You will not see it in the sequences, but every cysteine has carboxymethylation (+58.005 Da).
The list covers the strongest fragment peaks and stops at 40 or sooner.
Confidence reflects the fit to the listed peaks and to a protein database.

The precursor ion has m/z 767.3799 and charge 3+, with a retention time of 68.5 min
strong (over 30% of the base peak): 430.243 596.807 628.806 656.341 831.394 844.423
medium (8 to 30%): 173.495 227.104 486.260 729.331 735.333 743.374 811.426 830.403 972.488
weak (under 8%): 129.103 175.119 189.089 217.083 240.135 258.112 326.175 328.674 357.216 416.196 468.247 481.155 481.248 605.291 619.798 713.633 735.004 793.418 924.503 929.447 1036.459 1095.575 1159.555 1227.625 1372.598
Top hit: EKVEPEVLSTDTQTSPEPGTR (confidence 0.99)
Mods: none | Precursor error: -0.0 ppm | Matched intensity: 47% | Protein's organism: Homo sapiens
Fragment ions: y1 (175.119), ST internal (189.089), TD internal (217.083), EP internal (227.104), b2-H2O (240.135), VEP internal (326.175), y6²⁺ (328.674), b3 (357.216), y4 (430.243), b4-H2O (468.247), b4 (486.260), y6 (656.341), y7 (743.374), b7-H2O (793.418), b7 (811.426), y8 (844.423), b8 (924.503), y9 (972.488), b10-NH3 (1095.575), b11 (1227.625)

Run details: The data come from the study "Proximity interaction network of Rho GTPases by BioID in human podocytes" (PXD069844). Source organism: Homo sapiens. Recorded for this sample: material: immortalized podocytes, streptavidin pulldown; treatment: BioID bait Cdc42; genotype: wild type. Proteolysis was carried out with trypsin. The measurements were made on Orbitrap Fusion.